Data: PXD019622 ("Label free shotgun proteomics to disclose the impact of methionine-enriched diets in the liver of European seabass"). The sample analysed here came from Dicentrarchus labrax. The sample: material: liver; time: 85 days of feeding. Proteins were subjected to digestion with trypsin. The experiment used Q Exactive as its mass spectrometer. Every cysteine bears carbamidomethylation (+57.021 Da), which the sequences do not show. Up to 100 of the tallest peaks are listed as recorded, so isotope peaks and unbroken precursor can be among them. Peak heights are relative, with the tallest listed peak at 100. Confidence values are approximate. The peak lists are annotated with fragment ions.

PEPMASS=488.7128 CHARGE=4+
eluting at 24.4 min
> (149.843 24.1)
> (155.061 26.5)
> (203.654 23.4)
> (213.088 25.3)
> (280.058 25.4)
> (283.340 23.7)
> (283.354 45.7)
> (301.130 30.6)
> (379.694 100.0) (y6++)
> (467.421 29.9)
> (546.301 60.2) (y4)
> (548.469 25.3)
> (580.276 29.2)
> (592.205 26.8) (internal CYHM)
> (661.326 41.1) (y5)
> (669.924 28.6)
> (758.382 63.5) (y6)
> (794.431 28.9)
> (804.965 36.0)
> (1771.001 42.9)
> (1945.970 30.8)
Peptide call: ICYHMGSETDPDQRDK [60%]; alternatively none of these [40%]
Observed mass: 1950.822 Da